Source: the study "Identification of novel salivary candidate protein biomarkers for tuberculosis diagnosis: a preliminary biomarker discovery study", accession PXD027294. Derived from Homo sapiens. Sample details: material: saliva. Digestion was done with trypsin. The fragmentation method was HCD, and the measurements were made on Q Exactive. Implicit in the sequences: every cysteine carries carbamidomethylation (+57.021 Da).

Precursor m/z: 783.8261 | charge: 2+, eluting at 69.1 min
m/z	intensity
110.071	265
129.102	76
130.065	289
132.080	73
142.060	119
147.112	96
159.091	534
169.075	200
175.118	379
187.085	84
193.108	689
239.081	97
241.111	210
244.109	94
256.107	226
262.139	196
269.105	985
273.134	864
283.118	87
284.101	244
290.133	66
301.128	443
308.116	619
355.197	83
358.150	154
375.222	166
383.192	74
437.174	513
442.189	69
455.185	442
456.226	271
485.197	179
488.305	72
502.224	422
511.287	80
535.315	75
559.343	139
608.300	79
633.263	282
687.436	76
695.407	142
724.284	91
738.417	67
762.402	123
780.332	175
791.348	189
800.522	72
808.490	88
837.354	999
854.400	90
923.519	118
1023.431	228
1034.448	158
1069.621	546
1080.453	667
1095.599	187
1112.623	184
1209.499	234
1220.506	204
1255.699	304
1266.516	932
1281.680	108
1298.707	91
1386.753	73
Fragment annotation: y1 +R (175.118); y4 +PS[+27.9949]D (502.224); y5 +M (633.263); y6 +F (780.332); y7 +G (837.354); y8 +W (1023.431); y9 +G (1080.453); y10 +E (1209.499); y11 +G (1266.516); b2 +NW (301.128); b3 +G (358.150); y4-NH3 (485.197); b2-H2O (283.118); b2-NH3 (284.101); a2 (273.134); internal WG (244.109); immonium W (159.091)
Sequences that fit: {"NWGEGWGFMPS[+27.9949]DR": 0.85}
Mods: formylation on S11
Elemental formula: C70H91N19O21S
Precursor error: +1.2 ppm
Bonds covered: 9 of 12
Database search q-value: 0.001